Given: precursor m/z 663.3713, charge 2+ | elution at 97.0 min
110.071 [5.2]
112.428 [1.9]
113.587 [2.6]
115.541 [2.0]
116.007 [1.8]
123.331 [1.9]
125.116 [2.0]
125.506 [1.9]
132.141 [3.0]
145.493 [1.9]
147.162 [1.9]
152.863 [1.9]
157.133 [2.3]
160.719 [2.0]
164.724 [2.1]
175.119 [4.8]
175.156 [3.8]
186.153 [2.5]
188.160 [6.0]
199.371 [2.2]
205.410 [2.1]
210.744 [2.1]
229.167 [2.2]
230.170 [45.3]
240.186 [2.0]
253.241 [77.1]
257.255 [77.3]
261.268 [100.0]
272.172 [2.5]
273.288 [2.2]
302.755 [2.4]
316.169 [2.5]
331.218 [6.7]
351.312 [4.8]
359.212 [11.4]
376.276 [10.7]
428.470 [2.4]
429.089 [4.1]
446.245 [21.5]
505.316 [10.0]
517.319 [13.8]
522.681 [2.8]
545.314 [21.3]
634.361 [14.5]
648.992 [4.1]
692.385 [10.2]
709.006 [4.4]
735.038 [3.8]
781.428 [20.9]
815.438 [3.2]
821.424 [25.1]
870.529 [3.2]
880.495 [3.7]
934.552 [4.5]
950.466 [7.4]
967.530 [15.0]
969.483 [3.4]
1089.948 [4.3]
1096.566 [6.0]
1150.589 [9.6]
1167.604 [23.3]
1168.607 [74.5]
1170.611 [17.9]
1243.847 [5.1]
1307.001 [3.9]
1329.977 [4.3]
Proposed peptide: (+229.16)-ESVFEEK(+229.16) (confident)
Formula: C54[13C]8H98N10[15N]2O19
Calculated monoisotopic mass: 1324.7280 Da
Error: +0.0 ppm
Share of listed intensity explained: 32%
From protein: Ribosomal protein S6 kinase (MGAL_10B027742, A0A8B6C8G8)
Species: Mytilus galloprovincialis
Neutral mass: 1324.728 Da
Residues the ladder does not order: none
Annotation: cleaved tag 230.17; a1 331.22; b1 359.21; y1 376.28; b2 446.25; y2 505.32; a3 517.32; b3 545.31; y3 634.36; b4 692.39; y4 781.43; b5 821.42; y5 880.50; b6 950.47; y6 967.53

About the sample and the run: The sample was prepared from Mytilus galloprovincialis. Recorded for this sample: run type: fraction series; material: gills; mixed conditions: control, solvent control (acetone) and TDCPP 10 µg/L at 7 and 28 days; extract: high pH reversed-phase peptide fraction; fraction: fraction 3. Proteins were proteolysed with trypsin. Run on LTQ Orbitrap Elite.